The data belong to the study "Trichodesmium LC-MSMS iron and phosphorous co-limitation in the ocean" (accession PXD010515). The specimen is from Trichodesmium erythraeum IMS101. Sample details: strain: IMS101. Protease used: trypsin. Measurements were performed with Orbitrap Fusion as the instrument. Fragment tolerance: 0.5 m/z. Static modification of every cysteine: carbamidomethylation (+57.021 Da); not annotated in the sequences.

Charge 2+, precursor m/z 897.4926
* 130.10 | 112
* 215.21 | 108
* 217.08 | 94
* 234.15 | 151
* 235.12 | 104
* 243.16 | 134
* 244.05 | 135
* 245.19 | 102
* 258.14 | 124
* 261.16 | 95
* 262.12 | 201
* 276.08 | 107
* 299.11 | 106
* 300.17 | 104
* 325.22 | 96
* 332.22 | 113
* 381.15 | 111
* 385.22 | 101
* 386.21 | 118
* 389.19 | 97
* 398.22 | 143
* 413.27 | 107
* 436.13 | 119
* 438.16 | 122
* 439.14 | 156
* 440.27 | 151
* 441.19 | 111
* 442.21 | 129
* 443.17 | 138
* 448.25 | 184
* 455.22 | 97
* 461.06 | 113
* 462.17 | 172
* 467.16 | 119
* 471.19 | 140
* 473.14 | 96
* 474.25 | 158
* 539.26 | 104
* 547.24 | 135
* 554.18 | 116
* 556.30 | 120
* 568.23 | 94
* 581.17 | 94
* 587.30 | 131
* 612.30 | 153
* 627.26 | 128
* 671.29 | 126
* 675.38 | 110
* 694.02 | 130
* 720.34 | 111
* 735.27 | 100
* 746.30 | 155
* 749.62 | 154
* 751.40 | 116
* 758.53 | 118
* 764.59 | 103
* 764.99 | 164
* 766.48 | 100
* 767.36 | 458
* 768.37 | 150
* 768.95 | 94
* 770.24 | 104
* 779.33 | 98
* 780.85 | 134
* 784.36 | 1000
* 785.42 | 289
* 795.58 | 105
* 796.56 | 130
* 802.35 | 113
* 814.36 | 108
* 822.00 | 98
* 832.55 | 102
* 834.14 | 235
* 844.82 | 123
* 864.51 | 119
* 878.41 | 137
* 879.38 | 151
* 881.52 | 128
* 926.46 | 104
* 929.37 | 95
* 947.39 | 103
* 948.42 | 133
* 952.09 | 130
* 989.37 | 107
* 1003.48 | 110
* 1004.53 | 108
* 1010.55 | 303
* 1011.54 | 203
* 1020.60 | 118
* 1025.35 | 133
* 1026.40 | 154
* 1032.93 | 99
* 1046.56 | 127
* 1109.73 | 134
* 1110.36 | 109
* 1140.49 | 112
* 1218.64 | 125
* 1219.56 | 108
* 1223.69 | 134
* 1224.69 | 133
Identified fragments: y7 or b7 784.36, b7-NH3 or y7-NH3 767.36, y9 1010.55, y9 isotope 1011.54, y2 262.12, y4 474.25, b4 443.17, y10 1109.73, y11 1223.69, b5-NH3 554.18, b2 215.21
Rank 1: LTVEQNVIIPNVPDSR
Confidence: 99%
Next best: none
Modified residues: none; Chemical formula: C78H132N22O26; Mass error: +1.3 ppm; Matched intensity: 21%; Bond coverage: 7 of 15; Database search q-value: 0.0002; Taxon: Trichodesmium erythraeum; Residues whose order the peaks leave open: L1-T2, V3-E4, I8-V12, P13-D14, S15-R16